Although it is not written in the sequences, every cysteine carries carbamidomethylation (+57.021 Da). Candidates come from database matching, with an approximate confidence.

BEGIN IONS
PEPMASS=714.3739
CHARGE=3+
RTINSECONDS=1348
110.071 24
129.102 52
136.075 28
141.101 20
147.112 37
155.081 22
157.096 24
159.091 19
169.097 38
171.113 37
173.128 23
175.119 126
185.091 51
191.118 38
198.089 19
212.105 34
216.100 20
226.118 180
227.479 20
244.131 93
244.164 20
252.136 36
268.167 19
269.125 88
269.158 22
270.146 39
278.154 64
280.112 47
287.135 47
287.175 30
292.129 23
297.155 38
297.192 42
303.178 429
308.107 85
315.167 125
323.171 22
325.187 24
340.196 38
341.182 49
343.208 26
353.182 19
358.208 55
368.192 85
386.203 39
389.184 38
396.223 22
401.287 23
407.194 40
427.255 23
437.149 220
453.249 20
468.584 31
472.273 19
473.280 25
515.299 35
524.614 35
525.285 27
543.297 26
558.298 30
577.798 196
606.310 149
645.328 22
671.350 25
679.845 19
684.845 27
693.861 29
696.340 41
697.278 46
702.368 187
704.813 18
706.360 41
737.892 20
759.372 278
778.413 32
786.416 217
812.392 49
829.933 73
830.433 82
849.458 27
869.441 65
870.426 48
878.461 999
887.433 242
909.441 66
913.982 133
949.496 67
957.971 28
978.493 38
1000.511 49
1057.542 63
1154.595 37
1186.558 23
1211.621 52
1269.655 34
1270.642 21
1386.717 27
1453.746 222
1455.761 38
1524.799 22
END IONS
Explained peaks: 878.461 = y17++ | 303.178 = y2+ | 786.416 = y15++ | 702.368 = y13++ | 226.118 = b3-H2O+ | 913.982 = y18++ | 175.119 = y1+ | 315.167 = b4+ | 244.131 = b3+ | 368.192 = b5-H2O+ | 830.433 = y16++ iso1 | 829.933 = y16++ | 949.496 = y19++ | 358.208 = a5+ | 185.091 = PS internal | 812.392 = y7+ | 386.203 = b5+ | 297.155 = b4-H2O+ | 169.097 = AP internal | 171.113 = VA internal | 252.136 = PGP internal | 693.861 = y13-NH3++ | 1386.717 = y13-NH3+ | 157.096 = PS-CO internal | 645.328 = y12-NH3++ | 323.171 = PAPG internal | 155.081 = PG internal | 141.101 = AP-CO internal | 737.892 = y14++ | 353.182 = APSP internal
Putative peptide: GSVAAPSPAPGPALRPAPEDQR 0.90
Modifications: none | Chemical formula: C92H149N29O30 | Precursor mass error: -1.2 ppm | Share of listed intensity explained: 49% | Bonds covered: 10 of 21 | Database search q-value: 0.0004 | Protein: Paralemmin-1 (PALM, F1N3Q4) | Observed mass: 2140.100 Da | Order not shown by the fragments: G1-V3, P10-R15, P16-D20
Apparently also in the isolation window: AFGPGLQGGSAGSPAR, 2+, precursor 715.36. Ions: 343.208 = y3+ | 558.298 = y6+ | 671.350 = b7+ | 759.372 = y9+ | 887.433 = y10+ | 1000.511 = y11+ | 1057.542 = y12+ | 1154.595 = y13+ | 1211.621 = y14+

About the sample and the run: Sample species: Bos taurus. The sample: strain: Holstein; material: rumen epithelium. The peptides come from proteins digested with trypsin. Mass spectrometer Q Exactive HF, fragmentation HCD.